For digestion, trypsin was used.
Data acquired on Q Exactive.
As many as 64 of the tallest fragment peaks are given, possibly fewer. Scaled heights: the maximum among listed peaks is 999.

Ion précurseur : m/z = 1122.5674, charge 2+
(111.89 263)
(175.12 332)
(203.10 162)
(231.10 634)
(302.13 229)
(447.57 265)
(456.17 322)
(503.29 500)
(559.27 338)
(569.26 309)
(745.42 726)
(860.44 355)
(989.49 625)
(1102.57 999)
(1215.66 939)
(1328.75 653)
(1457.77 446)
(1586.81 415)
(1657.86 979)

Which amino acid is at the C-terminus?
Arginine [R].

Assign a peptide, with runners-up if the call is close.
1. TEADGIAEELIIEDLESLQR, very strong

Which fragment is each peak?
175.12 = y_1+, 503.29 = y_4+, 745.42 = y_6+, 860.44 = y_7+, 989.49 = y_8+, 1102.57 = y_9+, 1215.66 = y_10+, 1328.75 = y_11+, 1457.77 = y_12+, 1586.81 = y_13+, 1657.86 = y_14+, 231.10 = b_2+, 302.13 = b_3+, 456.17 = b_5-H2O+, 569.26 = b_6-H2O+, 203.10 = a_2+